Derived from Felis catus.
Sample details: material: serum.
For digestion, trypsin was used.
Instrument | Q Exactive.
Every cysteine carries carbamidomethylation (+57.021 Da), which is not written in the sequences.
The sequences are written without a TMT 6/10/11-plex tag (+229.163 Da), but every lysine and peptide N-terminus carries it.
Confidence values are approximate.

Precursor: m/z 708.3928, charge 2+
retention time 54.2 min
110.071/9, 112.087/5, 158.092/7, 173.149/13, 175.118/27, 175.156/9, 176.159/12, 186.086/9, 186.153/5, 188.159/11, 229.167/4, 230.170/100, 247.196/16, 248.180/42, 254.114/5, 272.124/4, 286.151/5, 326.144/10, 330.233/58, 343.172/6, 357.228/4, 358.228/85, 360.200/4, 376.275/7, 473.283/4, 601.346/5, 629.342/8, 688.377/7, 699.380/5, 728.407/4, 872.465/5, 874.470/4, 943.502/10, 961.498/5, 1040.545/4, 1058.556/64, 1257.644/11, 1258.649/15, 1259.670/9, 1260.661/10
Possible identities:
1. QPSSVSGALGQR	99%
Elemental formula: C56[13C]4H103N18[15N]O20
Mass error: -1.5 ppm
Explained intensity: 70%
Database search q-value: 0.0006
Precursor neutral mass: 1414.771 Da
Cleavage: one end was not made by the enzyme
Order not fixed by the main ion series: G10-Q11
Fragment ions:
ion	m/z
imm. R-NH3	112.087
y1-NH3	158.092
y1	175.118
int GQ	186.086
cleaved tag	230.170
int PSS-H2O	254.114
int PSS	272.124
y2-NH3	286.151
a1	330.233
y3-NH3	343.172
b1	358.228
y3	360.200
y4	473.283
y6	601.346
b4	629.342
y7	688.377
precursor-H2O++	699.380
b5	728.407
b7	872.465
y9	874.470
b8	943.502
y10	961.498
y11-H2O	1040.545
y11	1058.556